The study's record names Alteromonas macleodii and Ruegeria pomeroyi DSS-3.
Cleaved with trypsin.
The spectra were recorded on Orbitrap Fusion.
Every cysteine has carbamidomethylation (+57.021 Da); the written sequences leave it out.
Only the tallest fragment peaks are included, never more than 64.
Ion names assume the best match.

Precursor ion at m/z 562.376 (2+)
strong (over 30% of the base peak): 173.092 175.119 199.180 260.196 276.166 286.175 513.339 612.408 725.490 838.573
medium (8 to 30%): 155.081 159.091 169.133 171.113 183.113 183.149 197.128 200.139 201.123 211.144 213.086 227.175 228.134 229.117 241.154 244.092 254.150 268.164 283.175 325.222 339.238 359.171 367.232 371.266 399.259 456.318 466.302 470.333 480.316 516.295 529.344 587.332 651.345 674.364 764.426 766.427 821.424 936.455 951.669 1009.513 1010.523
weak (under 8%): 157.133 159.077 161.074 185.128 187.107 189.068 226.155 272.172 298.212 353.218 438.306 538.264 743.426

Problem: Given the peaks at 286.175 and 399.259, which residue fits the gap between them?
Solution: Gap: 113.084 | Match: leucine or isoleucine (L/I) | Residue mass: 113.084

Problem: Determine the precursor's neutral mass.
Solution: Using (m/z − 1.00728) × 2, the mass is 1122.737 Da.

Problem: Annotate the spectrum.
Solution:
260.20  y2
456.32  y4
513.34  y5
612.41  y6
725.49  y7
838.57  y8
173.09  b2
286.18  b3
399.26  b4
438.31  y4-H2O
155.08  b2-H2O
268.16  b3-H2O
371.27  a4
157.13  internal AL-CO
169.13  internal PV-CO
185.13  internal AL
197.13  internal PV
199.18  internal LI-CO
227.18  internal LI
254.15  internal VGP
298.21  internal ALI
353.22  internal VGPV
367.23  internal LVGP

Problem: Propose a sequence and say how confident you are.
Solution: TALILVGPVLK
Assignment confidence: firm